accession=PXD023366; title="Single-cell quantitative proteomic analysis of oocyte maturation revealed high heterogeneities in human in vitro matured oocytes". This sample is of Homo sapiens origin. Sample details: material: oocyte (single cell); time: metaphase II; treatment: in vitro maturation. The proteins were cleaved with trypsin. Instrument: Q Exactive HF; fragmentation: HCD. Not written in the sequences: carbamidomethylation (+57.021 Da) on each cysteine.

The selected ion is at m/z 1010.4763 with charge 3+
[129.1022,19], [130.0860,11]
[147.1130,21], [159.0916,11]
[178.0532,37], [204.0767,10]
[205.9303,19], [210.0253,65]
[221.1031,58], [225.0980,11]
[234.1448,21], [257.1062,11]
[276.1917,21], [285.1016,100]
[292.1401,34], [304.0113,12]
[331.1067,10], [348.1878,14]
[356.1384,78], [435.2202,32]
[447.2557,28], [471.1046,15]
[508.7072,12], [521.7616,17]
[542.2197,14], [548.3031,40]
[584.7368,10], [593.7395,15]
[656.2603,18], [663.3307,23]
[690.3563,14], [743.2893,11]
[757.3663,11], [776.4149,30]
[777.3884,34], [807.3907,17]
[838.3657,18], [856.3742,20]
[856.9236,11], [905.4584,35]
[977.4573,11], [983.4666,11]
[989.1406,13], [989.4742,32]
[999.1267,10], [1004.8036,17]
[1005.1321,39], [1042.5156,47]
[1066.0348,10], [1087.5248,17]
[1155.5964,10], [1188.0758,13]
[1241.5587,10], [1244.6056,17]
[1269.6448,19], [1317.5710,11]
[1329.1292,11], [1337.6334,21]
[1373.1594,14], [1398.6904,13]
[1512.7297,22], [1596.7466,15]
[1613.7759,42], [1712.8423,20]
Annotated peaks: 129.1022 = y1-H2O+ | 130.0860 = y1-NH3+ | 147.1130 = y1+ | 159.0916 = imm W | 221.1031 = b2-CH4SO+ | 234.1448 = y2+ | 257.1062 = a2+ | 285.1016 = b2+ | 292.1401 = b3-CH4SO+ | 348.1878 = y3+ | 356.1384 = b3+ | 435.2202 = y4+ | 508.7072 = b8++ | 521.7616 = y9++ | 542.2197 = b4+ | 548.3031 = y5+ | 593.7395 = b10-H2O++ | 656.2603 = b5+ | 663.3307 = y6+ | 743.2893 = b6+ | 776.4149 = y7+ | 807.3907 = y14++ | 838.3657 = b7-H2O+ | 856.3742 = b7+ | 856.9236 = y15++ | 905.4584 = y8+ | 989.1406 = p-CH4SO+++ | 989.4742 = p-CH4SO+++ iso1 | 1004.8036 = p-NH3+++ | 1005.1321 = p-NH3+++ iso1 | 1042.5156 = y9+ | 1087.5248 = y19++ | 1155.5964 = y10+ | 1241.5587 = b21++ | 1244.6056 = y22++ | 1269.6448 = y11+ | 1317.5710 = b11+ | 1329.1292 = y23-NH3++ | 1337.6334 = y23++ | 1373.1594 = y24++ | 1398.6904 = y12+ | 1512.7297 = y13+ | 1596.7466 = y14-NH3+ | 1613.7759 = y14+ | 1712.8423 = y15+
Candidate sequences:
1. M[+15.9949]HAWNSICSTLVTNENLHELDLSNSK - 99%
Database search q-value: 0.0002; Protein: NACHT, LRR and PYD domains-containing protein 13 (NLRP13, Q86W25); Residues: 712-737; Stretches of unproven order: M1-H2, S9-L11